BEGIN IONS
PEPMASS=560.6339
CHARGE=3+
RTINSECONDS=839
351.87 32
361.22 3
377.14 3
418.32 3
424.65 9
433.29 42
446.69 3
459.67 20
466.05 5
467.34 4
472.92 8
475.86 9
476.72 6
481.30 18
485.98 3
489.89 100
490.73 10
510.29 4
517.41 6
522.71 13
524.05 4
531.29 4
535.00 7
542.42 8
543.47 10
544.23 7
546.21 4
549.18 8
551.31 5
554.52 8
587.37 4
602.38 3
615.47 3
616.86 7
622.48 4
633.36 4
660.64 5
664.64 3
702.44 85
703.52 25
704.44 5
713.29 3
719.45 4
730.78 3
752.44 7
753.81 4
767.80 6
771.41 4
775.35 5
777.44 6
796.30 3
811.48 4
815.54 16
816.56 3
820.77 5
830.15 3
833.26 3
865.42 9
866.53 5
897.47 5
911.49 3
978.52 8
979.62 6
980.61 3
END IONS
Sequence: DYYLFYLKSKSPR (60%)
Assignments:
351.87,y6^2
433.29,b6^2
489.89,b7^2 or y8^2
522.71,y12^3
702.44,y6
703.52,y6+i
815.54,y7
816.56,y7+i
865.42,b6
866.53,b6+i

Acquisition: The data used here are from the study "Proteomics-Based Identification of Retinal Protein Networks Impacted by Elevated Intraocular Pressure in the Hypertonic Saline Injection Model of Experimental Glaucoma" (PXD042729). The sample originates from Rattus norvegicus. Experimental condition: strain: Brown Norway; material: retina; health: ocular hypertension; treatment: hypertonic saline episcleral vein injection; time: 3 weeks after ocular hypertension. The protease here was trypsin. Instrument: LTQ Orbitrap Velos. Fragment masses are of low resolution, good to about 0.5 m/z.